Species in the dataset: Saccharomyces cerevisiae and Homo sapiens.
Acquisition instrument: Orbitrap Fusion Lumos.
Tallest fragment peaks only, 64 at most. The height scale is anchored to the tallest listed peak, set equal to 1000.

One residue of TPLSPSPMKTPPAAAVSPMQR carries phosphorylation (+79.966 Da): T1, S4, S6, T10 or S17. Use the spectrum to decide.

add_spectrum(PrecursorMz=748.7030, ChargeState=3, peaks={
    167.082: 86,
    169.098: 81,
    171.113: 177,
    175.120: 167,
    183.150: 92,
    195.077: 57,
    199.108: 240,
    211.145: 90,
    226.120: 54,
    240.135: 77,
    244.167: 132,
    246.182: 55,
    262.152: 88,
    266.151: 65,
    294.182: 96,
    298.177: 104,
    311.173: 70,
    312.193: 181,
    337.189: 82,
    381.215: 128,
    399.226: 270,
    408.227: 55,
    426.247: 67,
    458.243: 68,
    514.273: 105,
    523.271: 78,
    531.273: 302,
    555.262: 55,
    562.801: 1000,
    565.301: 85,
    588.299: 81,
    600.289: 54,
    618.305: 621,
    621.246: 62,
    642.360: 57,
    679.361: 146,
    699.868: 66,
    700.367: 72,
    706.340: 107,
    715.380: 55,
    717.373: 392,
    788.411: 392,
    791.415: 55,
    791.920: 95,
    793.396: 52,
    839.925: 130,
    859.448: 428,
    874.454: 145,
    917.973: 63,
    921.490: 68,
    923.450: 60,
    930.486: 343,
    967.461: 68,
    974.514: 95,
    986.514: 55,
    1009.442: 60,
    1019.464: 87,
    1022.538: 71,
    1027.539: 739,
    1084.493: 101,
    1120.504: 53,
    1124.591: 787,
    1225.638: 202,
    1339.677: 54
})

With the modification at S6, the peptide reads TPLSPS[Phospho]PMKTPPAAAVSPMQR. A modification at S6 accounts for b4 at 399.226 and y17²⁺ at 923.450, whereas one at S4 does not. S6 accounts for y15²⁺ at 791.415, b9 at 1019.464 and y12 at 1225.638, which T10 cannot do. The ion evidence from b2 at 199.108, b3 at 312.193 and b4 at 399.226 matches a modified S6 and not a modification on T1.

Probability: 98%
Peak identities: 175.120 (y1 +R) | 531.273 (y4 +PMQ) | 618.305 (y5 +S) | 717.373 (y6 +V) | 788.411 (y7 +A) | 859.448 (y8 +A) | 930.486 (y9 +A) | 1027.539 (y10 +P) | 514.273 (y10²⁺) | 1124.591 (y11 +P) | 562.801 (y11²⁺) | 1225.638 (y12 +T) | 791.415 (y15²⁺ +PMK) | 923.450 (y17²⁺ +PS[Phospho]) | 199.108 (b2 +TP) | 312.193 (b3 +L) | 399.226 (b4 +S) | 1019.464 (b9) | 600.289 (y5-H2O) | 874.454 (y17-H3PO4²⁺) | 917.973 (y18-H3PO4²⁺) | 974.514 (y19-H3PO4²⁺) | 294.182 (b3-H2O) | 381.215 (b4-H2O) | 565.301 (b6-H3PO4) | 793.396 (b8-H3PO4) | 921.490 (b9-H3PO4) | 1022.538 (b10-H3PO4) | 715.380 (b15-H3PO4²⁺) | 986.514 (b20-H3PO4²⁺) | 171.113 (a2) | 169.098 (int(PA)) | 183.150 (int(PL-CO)) | 211.145 (int(PL)) | 240.135 (int(PAA)) | 266.151 (int(PPA)) | 298.177 (int(PLS)) | 311.173 (int(PAAA)) | 337.189 (int(PPAA)) | 408.227 (int(PPAAA)) | 458.243 (int(PMKT)) | 621.246 (int(PS[Phospho]PMK)) | 791.920 (y15²⁺ M+1)